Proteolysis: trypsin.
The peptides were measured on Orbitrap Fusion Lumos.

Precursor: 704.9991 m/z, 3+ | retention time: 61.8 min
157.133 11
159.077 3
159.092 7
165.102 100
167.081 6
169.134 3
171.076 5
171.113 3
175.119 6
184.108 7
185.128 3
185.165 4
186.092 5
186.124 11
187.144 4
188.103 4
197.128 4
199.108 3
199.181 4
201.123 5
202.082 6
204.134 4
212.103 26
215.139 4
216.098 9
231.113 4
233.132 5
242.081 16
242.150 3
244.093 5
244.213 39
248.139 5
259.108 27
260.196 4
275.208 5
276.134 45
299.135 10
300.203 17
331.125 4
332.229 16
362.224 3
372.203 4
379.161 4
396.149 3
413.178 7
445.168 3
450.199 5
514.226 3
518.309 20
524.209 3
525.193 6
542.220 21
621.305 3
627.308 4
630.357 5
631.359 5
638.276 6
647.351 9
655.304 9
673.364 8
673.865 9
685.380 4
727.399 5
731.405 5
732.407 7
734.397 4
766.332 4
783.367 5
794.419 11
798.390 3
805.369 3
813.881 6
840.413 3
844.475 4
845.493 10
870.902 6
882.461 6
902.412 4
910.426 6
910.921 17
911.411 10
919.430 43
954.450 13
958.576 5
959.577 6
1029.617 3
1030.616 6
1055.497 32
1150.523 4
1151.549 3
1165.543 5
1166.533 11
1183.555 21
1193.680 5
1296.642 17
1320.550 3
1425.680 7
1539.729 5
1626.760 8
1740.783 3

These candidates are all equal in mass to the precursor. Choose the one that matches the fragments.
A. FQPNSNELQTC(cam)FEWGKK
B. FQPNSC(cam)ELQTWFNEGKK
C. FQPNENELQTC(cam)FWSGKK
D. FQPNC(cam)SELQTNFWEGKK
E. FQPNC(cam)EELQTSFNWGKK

(A)
How many b and y ions does each candidate match? 16 for A, 9 for B, 8 for C, 10 for D and 9 for E.

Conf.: 0.99
Fragment matches:
y2 275.208
y3 332.229
y4 518.309
y5 647.351
y6 794.419
y7 954.450
y8 1055.497
y9 1183.555
y10 1296.642
y11 1425.680
y12 1539.729
y13 1626.760
y13 2+ 813.881
y14 2+ 870.902
y15 2+ 919.430
b2 276.134
y9-H2O 1165.543
y9-NH3 1166.533
y13-NH3 2+ 805.369
y15-H2O 2+ 910.426
y15-NH3 2+ 910.921
b2-NH3 259.108
a2 248.139
internal PNS 299.135
internal SNE 331.125
internal WGK 372.203
internal PNSN 413.178
internal NSNE 445.168
internal PNSNE 542.220
internal PNSNEL 655.304
imm W 159.092
Another precursor seems to contribute: NTYAIITGAAGGIGK (2+, m/z 703.88): y2 204.134, b2 216.098, b3 379.161, b4 450.199, y8 630.357, y9 731.405